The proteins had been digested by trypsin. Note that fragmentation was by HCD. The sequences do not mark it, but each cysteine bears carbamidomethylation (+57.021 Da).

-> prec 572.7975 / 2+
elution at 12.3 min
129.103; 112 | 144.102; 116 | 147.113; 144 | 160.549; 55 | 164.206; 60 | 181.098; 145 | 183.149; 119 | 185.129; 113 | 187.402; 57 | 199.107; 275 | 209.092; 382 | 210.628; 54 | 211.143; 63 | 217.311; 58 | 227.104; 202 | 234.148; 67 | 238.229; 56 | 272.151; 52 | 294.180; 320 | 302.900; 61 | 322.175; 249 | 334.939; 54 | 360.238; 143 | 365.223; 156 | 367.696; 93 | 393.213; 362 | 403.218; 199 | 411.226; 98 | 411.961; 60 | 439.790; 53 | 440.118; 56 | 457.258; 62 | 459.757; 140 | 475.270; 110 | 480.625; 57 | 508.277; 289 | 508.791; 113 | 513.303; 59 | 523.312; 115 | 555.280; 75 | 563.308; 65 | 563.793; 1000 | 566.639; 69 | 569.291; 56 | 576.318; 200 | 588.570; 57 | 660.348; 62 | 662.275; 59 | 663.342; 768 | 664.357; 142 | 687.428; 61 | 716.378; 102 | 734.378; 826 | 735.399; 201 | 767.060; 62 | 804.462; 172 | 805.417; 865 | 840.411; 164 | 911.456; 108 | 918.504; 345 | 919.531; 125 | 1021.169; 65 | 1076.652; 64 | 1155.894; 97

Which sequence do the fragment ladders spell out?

At charge 2+, a precursor m/z of 572.7975 gives a neutral mass of 1143.580 Da.

Here is the y series, read from the C-terminus and starting from water plus a proton (19.018):
y1 147.113: +128.095 = K
y3 360.238: +213.125 = a gap, perhaps G + R, or N + V
y4 475.270: +115.032 = maybe D
y5 576.318: +101.048 = T
y6 663.342: +87.024 = S
y7 734.378: +71.036 = A
y8 805.417: +71.039 = A
y9 918.504: +113.087 = L/I
Taking the last y ion from MH+ leaves 226.08 = a gap, perhaps E + P

The b-ion series, read from the N-terminus, with a start of 1.007 (one proton):
b2 227.104: +226.097 = a gap, perhaps E + P
b4 411.226: +184.122 = a gap, perhaps A + L/I
b6 569.291: +158.065 = a gap, perhaps A + S, or G + T

Together the steps give [226.097]LAAST[115.032][213.125]K, with each open stretch written as its mass. L = Leu or Ile.

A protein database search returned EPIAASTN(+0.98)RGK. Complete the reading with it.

226.097 Da is EP, whose residues add up to 226.095.
115.032 Da is N(+0.98), whose residues add up to 115.027.
213.125 Da is RG, whose residues add up to 213.123.
The peptide's calculated mass is 1143.588 Da.

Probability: 90%
Explained peaks: 129.103 y1-H2O+, 147.113 y1+, 185.129 internal-IA, 199.107 a2+, 209.092 b2-H2O+, 227.104 b2+, 322.175 b3-H2O+, 360.238 y3+, 367.696 y7++, 393.213 b4-H2O+, 403.218 y8++, 411.226 b4+, 459.757 y9++, 475.270 y4+, 508.277 y10++, 563.793 parent-H2O++, 569.291 b6+, 576.318 y5+, 663.342 y6+, 716.378 y7-H2O+, 734.378 y7+, 805.417 y8+, 918.504 y9+